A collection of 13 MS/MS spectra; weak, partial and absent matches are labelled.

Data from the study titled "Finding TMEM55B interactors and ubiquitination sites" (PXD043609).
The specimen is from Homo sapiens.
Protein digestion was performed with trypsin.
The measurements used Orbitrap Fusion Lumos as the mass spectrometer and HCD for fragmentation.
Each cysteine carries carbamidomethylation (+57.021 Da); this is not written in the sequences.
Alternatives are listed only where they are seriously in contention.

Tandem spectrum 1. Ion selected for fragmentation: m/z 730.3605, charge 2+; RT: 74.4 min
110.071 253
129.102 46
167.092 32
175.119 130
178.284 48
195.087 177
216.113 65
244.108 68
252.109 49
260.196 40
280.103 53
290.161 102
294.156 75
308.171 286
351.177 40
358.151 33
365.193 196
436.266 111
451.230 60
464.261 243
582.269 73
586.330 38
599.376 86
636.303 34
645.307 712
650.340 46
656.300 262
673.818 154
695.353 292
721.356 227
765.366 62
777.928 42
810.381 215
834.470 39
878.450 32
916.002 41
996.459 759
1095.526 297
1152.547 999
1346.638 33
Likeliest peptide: none found

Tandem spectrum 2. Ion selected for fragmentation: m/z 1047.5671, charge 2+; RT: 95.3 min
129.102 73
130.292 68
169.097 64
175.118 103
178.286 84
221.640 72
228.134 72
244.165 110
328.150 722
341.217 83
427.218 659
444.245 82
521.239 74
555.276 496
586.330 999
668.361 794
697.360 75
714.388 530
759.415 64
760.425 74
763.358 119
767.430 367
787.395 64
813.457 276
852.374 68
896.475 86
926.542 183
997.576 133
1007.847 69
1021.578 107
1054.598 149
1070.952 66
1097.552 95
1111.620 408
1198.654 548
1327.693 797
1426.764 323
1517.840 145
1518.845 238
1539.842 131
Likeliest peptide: unknown

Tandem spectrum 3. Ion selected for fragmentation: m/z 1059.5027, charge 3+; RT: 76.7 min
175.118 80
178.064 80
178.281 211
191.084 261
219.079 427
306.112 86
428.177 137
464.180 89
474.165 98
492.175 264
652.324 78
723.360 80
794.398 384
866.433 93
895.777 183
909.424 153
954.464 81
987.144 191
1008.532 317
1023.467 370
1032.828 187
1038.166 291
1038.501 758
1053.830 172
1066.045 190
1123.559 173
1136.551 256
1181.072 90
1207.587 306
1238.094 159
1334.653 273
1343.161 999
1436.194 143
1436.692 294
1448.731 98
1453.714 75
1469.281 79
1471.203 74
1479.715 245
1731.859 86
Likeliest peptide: not identified

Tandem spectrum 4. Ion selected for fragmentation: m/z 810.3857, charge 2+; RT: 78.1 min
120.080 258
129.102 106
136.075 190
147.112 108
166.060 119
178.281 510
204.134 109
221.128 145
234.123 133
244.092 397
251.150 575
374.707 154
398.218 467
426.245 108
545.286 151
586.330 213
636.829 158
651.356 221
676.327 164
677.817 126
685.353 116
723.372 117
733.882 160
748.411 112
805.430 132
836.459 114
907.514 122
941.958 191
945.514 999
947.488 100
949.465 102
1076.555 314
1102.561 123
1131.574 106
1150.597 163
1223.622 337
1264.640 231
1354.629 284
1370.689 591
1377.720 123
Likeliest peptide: no peptide assigned

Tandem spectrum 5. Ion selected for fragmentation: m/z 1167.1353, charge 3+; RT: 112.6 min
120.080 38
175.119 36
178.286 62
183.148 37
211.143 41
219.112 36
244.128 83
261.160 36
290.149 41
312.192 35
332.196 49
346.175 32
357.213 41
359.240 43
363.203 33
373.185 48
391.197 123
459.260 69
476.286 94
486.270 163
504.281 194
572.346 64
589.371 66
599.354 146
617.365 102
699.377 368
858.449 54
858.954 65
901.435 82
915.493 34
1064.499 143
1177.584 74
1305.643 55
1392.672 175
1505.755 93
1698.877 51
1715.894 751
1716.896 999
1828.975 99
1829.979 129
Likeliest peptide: none found

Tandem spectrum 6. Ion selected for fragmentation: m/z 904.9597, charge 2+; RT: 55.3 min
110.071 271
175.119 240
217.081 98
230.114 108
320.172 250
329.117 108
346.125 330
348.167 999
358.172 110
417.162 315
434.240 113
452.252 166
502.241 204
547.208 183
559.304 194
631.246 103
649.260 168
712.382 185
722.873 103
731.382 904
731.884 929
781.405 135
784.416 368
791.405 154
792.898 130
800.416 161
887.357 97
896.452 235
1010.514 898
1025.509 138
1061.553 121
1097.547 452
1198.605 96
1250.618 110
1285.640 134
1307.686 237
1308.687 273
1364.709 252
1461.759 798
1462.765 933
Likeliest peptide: no confident match

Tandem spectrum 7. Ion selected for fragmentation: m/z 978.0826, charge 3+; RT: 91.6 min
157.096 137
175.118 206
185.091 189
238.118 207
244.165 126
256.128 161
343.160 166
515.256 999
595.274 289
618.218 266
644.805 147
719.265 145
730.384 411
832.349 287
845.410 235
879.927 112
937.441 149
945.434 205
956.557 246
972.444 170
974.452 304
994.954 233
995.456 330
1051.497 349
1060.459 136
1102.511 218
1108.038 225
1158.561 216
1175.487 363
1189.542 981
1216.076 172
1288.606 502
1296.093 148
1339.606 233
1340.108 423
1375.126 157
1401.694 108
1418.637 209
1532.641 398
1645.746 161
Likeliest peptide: unassigned

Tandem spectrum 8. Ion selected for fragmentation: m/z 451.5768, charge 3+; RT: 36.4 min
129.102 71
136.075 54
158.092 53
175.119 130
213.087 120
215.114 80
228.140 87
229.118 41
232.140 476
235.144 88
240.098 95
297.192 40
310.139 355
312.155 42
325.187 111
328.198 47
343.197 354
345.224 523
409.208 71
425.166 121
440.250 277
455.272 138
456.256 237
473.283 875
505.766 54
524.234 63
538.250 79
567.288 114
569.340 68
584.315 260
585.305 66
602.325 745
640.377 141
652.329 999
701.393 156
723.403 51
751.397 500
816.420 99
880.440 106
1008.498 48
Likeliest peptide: ELSFTKSSQAVR (prob. 0.75)
Matched peaks:
mz,ion
158.092,y1-NH3
175.119,y1
312.155,b3-H2O
328.198,y3-NH3
345.224,y3
455.272,y4-H2O
456.256,y4-NH3
473.283,y4
880.440,b8
1008.498,b9

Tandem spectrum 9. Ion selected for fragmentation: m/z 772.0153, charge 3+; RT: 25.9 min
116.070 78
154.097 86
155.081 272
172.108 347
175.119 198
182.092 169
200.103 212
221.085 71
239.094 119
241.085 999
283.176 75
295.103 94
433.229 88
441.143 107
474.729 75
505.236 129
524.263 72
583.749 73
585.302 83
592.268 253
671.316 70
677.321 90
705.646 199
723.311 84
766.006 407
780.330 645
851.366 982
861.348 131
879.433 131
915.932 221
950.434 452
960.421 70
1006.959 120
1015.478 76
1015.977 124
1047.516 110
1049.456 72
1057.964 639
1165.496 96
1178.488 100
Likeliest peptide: no reliable match

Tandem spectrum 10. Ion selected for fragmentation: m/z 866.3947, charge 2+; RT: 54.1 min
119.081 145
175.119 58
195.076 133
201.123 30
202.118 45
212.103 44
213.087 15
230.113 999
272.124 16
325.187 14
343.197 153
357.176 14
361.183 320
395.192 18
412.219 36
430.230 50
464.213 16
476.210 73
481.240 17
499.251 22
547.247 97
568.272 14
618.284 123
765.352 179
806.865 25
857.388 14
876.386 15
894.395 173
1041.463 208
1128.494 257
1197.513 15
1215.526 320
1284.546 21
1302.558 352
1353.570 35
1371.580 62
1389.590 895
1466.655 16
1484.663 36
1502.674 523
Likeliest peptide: unidentified

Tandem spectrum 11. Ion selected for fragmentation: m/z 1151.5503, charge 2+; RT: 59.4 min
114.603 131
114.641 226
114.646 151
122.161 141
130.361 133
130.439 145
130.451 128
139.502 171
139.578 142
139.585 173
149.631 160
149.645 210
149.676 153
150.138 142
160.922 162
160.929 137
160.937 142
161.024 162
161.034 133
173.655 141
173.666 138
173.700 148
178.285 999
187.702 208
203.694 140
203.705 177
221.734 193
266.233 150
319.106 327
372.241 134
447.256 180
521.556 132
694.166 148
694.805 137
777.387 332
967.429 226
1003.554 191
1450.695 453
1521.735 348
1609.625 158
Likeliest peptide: no confident match

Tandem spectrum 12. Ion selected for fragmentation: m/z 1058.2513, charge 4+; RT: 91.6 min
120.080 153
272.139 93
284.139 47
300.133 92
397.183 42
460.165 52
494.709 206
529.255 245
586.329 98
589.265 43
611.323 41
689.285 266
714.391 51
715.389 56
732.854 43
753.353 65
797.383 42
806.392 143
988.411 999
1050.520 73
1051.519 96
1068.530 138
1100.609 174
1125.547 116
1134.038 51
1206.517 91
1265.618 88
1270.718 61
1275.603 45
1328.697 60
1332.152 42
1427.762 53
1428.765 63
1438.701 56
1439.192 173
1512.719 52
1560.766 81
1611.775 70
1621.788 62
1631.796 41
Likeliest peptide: unassigned

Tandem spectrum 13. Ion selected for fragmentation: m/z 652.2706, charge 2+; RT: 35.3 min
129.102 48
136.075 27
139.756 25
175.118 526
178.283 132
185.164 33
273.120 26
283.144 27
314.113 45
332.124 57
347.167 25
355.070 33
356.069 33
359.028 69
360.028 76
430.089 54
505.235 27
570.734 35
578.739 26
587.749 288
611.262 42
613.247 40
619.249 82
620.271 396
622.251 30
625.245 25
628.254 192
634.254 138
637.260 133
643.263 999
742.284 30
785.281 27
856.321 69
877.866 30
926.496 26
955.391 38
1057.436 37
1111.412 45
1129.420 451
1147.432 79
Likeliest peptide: no reliable match